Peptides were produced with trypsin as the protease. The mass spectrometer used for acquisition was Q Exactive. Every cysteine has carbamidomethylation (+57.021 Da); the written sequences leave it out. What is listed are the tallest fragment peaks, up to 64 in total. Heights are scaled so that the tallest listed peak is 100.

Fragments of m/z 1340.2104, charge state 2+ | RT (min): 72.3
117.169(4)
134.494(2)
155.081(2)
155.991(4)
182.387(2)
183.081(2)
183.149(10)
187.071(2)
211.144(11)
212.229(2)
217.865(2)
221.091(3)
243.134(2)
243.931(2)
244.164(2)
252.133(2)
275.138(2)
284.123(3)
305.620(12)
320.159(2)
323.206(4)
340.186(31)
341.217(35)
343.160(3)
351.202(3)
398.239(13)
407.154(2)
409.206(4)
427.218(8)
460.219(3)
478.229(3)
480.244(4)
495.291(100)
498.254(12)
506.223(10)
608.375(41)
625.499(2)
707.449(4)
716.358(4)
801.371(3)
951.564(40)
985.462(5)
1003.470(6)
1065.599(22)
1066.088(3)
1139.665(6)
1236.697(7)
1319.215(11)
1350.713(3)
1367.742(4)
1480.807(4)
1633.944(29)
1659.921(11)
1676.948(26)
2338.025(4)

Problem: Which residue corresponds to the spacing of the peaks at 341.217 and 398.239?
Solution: The gap comes to 57.022. The residue that fits is glycine (G), residue mass 57.021.

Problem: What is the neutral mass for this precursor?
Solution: Result 2678.406 Da; calc: (m/z − 1.00728) × 2.

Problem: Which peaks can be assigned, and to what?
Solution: 495.29 is y5, 608.38 is y6, 951.56 is y9, 341.22 is y3, 340.19 is int EPL, 1676.95 is y15, 1065.60 is y10, 398.24 is y4, 498.25 is int PLESA, 1659.92 is y15-NH3, 211.14 is int PL, 183.15 is int PL-CO, 506.22 is b5, 427.22 is int PLES, 1236.70 is y11, 1003.47 is b10, 985.46 is b10-H2O, 1367.74 is y12, 716.36 is b7, 707.45 is y7, 323.21 is y3-H2O, 343.16 is int GVGE, 1350.71 is y12-NH3, 221.09 is b2, 478.23 is a5, 284.12 is int GEP, 243.13 is int LE, 187.07 is int GE, 320.16 is b3, 252.13 is int PGP, 155.08 is int PG, 244.16 is y2

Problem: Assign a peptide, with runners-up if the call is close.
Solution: YGVGEPLESAPVLMK(carb)NPFVLPGPPK
How sure: 0.90
Alternatives: none

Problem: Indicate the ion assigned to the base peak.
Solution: Identity of m/z 495.291: y5 - the last 5 residues (PGPPK), charge 1+.

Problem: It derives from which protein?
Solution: Titin (Ttn, A2ASS6), residues 25588 to 25612.

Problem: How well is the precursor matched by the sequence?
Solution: Expected m/z 1340.2144; deviation -3.0 ppm.